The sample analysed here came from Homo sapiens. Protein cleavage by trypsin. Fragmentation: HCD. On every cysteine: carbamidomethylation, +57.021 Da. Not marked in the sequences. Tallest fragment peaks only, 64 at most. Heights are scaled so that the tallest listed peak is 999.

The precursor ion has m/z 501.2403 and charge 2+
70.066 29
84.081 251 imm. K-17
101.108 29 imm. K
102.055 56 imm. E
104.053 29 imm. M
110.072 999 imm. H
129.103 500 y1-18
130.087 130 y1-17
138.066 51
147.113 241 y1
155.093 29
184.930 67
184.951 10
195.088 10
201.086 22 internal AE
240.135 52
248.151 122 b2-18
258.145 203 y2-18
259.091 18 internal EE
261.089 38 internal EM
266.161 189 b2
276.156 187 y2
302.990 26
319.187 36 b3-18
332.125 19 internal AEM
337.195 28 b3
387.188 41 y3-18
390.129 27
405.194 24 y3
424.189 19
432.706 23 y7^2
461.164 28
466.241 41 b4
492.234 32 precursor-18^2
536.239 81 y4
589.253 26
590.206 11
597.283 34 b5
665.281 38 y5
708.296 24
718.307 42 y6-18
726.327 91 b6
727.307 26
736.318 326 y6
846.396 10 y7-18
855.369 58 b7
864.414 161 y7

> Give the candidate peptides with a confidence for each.
* HKAEMEEK [confident]

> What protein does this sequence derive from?
Golgin subfamily B member 1 (GOLGB1, Q14789), residues 370 to 377.

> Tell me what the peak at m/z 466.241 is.
m/z 466.241 is b4: the first 4 residues (HKAE), charge 1+.

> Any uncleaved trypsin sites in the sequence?
Yes, 1: after K2.

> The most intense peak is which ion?
Ion: imm. H. m/z: 110.072. Corresponds to the immonium ion of histidine.